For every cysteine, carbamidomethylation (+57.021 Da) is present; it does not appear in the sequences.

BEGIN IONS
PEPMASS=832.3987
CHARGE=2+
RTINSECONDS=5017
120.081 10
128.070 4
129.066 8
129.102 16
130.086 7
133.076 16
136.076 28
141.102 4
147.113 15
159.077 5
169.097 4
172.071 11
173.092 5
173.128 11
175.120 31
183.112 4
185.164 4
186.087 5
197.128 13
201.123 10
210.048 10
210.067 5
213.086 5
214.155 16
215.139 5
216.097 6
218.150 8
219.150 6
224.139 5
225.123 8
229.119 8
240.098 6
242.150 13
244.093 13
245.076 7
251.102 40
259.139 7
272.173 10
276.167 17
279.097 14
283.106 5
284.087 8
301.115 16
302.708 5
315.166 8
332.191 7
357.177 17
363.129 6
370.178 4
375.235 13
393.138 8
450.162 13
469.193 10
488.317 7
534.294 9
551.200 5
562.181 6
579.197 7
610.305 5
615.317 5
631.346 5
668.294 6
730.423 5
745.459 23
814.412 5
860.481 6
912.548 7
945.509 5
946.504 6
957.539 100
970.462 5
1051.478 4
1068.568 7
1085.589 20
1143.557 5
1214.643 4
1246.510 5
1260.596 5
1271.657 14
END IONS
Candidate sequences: {"DYNGEQPDGSIIVTR": 0.99}
Modifications: none
Formula: C70H110N20O27
Calculated monoisotopic mass: 1662.7849 Da
Error: -1.3 ppm
Explained intensity: 52%
Cleavages seen: 11 of 14
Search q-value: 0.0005
Protein: DNA primase large subunit (pri-2, O02334)
Position in protein: 281-295
Residues the ladder does not order: D1-Y2, G9-I11
Ion assignments:
136.076 → Y immonium
172.071 → internal NG
173.128 → internal SI-CO
175.120 → y1
183.112 → internal SI-H2O
201.123 → internal SI
213.086 → internal PD
251.102 → a2
259.139 → y2-NH3
276.167 → y2
279.097 → b2
301.115 → internal NGE
375.235 → y3
393.138 → b3
450.162 → b4
488.317 → y4
534.294 → y10-H2O^2
562.181 → b5-NH3
579.197 → b5
745.459 → y7
860.481 → y8
957.539 → y9
1068.568 → y10-NH3
1085.589 → y10
1214.643 → y11
1271.657 → y12

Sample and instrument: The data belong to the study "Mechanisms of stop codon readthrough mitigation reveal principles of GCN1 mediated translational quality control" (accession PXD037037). Species listed for the study: Caenorhabditis elegans and Homo sapiens. Enzyme used for proteolysis: trypsin. Instrument: Q Exactive HF (fragmentation by HCD).